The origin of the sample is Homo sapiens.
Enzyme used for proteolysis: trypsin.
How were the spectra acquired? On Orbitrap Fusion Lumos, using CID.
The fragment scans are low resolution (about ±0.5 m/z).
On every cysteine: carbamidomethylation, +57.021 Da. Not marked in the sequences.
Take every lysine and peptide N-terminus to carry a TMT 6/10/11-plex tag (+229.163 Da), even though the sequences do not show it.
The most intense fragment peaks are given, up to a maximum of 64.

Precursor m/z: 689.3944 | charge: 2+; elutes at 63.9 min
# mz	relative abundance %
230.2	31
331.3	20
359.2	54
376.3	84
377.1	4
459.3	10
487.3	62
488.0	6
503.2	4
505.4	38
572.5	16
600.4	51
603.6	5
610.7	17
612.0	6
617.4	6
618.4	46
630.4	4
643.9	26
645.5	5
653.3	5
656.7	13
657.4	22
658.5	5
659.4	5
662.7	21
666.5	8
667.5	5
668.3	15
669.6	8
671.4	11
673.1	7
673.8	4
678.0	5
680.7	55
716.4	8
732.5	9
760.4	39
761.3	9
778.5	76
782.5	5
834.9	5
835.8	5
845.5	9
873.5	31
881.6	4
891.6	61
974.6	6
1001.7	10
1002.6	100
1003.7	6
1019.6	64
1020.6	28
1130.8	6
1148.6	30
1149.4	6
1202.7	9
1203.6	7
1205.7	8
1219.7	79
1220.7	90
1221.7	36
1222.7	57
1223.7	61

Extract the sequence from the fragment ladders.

With a charge of 2+, the precursor at m/z 689.3944 amounts to 1376.774 Da as a neutral molecule.

y series, reading in from the C-terminus, initial value water plus a proton (19.018):
y1 376.3: +357.3 = K(+229.16)
y2 505.4: +129.1 = E
y3 618.4: +113.0 = L/I
y4 778.5: +160.1 = C(+57.02)
y5 891.6: +113.1 = L/I
y6 1019.6: +128.0 = Q
Difference between MH+ and the last y ion: 358.2 = E with the terminal +229.16

b-ion ladder, read starting at the N-terminus, from a single proton (1.007):
b1 359.2: +358.2 = E with the terminal +229.16
b2 487.3: +128.1 = Q
b3 600.4: +113.1 = L/I
b4 760.4: +160.0 = C(+57.02)
b5 873.5: +113.1 = L/I
b6 1002.6: +129.1 = E
Step from the last b ion to MH+ less water: 357.2 = K(+229.16)

EQLCLEK is the matched peptide, and its calculated mass is 1376.774 Da. Telling L from I takes more than these masses.

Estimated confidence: 99%
Assignments: 331.3: a1, 359.2: b1, 376.3: y1, 377.1: y1 iso1, 459.3: a2, 487.3: b2, 505.4: y2, 572.5: a3, 600.4: b3, 618.4: y3, 680.7: precursor-H2O²⁺, 732.5: a4, 760.4: b4, 761.3: b4 iso1, 778.5: y4, 845.5: a5, 873.5: b5, 891.6: y5, 974.6: a6, 1001.7: y6-H2O, 1002.6: b6, 1003.7: b6 iso1, 1019.6: y6, 1020.6: y6 iso1